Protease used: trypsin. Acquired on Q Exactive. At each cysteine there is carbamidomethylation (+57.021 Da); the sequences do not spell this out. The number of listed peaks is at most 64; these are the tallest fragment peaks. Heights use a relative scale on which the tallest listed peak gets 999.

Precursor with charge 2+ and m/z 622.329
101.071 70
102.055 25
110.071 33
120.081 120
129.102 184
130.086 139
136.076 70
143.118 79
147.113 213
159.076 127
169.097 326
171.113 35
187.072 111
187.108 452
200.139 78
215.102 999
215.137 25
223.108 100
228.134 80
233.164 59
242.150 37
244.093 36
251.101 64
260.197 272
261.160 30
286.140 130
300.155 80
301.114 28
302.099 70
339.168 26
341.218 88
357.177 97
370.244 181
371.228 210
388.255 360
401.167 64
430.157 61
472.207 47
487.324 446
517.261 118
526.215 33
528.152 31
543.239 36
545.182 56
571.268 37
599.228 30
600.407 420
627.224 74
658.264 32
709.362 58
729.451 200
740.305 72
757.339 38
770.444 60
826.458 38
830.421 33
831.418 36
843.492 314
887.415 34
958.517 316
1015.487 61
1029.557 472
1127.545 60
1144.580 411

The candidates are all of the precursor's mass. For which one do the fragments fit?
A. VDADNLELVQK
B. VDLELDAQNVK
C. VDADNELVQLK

Candidate C. Matched ions (b and y): 11 for A, 4 for B and 14 for C.

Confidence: 99%
Peak annotations:
* 101.071 = imm(Q)
* 102.055 = imm(E)
* 129.102 = y1-H2O+
* 130.086 = y1-NH3+
* 147.113 = y1+
* 159.076 = internal DA-CO
* 187.072 = internal DA
* 187.108 = a2+
* 200.139 = internal VQ-CO
* 215.102 = b2+
* 228.134 = internal VQ
* 242.150 = internal QL
* 244.093 = internal NE
* 260.197 = y2+
* 286.140 = b3+
* 301.114 = internal ADN
* 302.099 = internal DAD
* 339.168 = internal NEL-H2O
* 341.218 = internal LVQ
* 357.177 = internal NEL
* 370.244 = y3-H2O+
* 371.228 = y3-NH3+
* 388.255 = y3+
* 401.167 = b4+
* 430.157 = internal ADNE
* 472.207 = internal DNEL
* 487.324 = y4+
* 600.407 = y5+
* 627.224 = b6-NH3+
* 729.451 = y6+
* 740.305 = b7-NH3+
* 757.339 = b7+
* 843.492 = y7+
* 958.517 = y8+
* 1029.557 = y9+
* 1144.580 = y10+